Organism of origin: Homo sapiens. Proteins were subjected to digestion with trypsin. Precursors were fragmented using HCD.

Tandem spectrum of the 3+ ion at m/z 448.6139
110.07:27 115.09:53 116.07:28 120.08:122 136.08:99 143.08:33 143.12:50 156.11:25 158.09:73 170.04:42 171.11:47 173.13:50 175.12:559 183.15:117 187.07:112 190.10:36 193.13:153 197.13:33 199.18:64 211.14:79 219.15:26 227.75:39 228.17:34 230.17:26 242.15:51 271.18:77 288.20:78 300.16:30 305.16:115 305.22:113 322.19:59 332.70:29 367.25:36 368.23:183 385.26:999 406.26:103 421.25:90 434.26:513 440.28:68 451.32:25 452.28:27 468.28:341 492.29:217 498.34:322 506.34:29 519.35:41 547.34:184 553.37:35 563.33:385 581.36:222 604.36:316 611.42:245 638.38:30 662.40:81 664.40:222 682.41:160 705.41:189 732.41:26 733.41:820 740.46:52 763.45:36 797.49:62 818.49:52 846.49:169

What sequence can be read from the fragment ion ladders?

The precursor ion at m/z 448.6139 carries charge 3+, so its neutral mass is 1342.820 Da.

y ladder (C-terminus first), start = water + proton (19.018):
y1 175.12: +156.10 = R
y2 288.20: +113.08 = L/I
y3 385.26: +97.06 = P
y4 498.34: +113.08 = L/I
y5 611.42: +113.08 = L/I
y6 740.46: +129.04 = E
y7 797.49: +57.03 = G
Subtract the last y ion from the whole peptide (MH+): 546.34 = a gap that fits E + L/I, after taking off the terminal +304.21 (order open)

b ladder, read from the N-terminal end, beginning with a proton (1.007):
b1 434.26: +433.25 = E with the terminal +304.21
b2 547.34: +113.08 = L/I
b3 604.36: +57.02 = G
b4 733.41: +129.05 = E
b5 846.49: +113.08 = L/I

The spectrum matches (tmtpro)-ELGELIPLR, whose calculated mass is 1342.814 Da. Note that the steps do not separate L from I.

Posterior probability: 99%
Annotation: [(175.12, "y1"), (288.20, "y2"), (385.26, "y3"), (193.13, "y3++"), (498.34, "y4"), (611.42, "y5"), (740.46, "y6"), (797.49, "y7"), (434.26, "b1"), (547.34, "b2"), (604.36, "b3"), (733.41, "b4"), (846.49, "b5"), (158.09, "y1-NH3"), (271.18, "y2-NH3"), (367.25, "y3-H2O"), (368.23, "y3-NH3"), (406.26, "a1"), (519.35, "a2"), (705.41, "a4"), (818.49, "a5"), (143.12, "int(LG-CO)"), (171.11, "int(LG)"), (183.15, "int(IP-CO)"), (187.07, "int(GE)"), (211.14, "int(IP)"), (300.16, "int(LGE)"), (305.22, "intact tag")]